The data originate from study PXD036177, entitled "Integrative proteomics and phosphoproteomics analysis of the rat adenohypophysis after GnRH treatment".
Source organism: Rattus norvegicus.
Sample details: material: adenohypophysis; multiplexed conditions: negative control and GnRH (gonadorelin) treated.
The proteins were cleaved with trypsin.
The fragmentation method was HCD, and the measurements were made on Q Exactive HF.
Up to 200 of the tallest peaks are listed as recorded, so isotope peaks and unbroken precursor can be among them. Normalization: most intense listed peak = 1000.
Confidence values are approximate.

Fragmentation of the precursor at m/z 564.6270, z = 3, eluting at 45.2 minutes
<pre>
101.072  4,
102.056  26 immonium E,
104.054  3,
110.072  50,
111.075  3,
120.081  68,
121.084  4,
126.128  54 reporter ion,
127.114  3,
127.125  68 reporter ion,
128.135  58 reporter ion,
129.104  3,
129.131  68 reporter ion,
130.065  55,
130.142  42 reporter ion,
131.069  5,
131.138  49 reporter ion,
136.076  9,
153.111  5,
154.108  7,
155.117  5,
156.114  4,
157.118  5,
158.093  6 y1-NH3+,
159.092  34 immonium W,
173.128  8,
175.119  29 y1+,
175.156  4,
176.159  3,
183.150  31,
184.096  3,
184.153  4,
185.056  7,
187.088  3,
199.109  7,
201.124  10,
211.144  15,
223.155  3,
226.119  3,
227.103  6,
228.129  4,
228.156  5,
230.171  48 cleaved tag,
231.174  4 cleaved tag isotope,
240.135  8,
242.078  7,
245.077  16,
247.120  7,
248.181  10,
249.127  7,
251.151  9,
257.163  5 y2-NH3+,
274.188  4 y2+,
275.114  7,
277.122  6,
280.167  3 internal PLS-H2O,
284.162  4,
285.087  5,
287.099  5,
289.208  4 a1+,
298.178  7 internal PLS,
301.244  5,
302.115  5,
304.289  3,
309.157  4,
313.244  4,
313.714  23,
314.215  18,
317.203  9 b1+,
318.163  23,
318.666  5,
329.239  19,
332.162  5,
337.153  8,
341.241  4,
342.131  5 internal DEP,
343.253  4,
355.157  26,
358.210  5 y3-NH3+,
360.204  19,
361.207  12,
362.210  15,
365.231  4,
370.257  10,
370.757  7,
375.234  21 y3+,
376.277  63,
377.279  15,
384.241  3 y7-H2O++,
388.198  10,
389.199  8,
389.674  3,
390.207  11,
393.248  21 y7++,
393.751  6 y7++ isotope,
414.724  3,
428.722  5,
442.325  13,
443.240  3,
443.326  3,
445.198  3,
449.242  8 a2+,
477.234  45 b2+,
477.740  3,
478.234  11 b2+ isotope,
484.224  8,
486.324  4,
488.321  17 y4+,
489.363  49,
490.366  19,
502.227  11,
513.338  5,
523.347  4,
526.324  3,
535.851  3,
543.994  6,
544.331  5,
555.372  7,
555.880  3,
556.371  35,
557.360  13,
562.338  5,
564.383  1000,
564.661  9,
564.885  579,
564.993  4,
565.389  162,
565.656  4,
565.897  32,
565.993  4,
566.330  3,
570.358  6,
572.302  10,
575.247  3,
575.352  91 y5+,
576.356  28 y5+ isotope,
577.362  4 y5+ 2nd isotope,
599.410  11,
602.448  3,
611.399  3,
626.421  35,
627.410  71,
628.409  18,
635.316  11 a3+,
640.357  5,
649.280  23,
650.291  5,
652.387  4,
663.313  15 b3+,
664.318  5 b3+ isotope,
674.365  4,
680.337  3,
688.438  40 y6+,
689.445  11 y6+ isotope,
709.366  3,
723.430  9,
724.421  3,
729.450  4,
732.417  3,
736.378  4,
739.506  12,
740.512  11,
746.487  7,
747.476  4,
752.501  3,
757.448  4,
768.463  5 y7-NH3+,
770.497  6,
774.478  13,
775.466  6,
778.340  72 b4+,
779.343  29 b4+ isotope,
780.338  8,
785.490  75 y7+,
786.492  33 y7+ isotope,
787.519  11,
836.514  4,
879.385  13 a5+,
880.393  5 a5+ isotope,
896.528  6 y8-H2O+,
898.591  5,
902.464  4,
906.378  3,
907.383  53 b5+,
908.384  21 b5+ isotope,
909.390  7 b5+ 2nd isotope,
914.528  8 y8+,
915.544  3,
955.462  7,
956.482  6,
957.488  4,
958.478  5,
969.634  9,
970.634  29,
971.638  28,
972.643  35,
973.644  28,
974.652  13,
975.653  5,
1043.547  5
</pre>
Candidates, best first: {"(+229.16)-SC(+57.02)WDEPLSITVR": "high"}
Chemical formula: C71[13C]4H119N18[15N]O23S | Backbone bonds with an ion: 11 of 11 | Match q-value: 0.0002 | Order taken from the database: none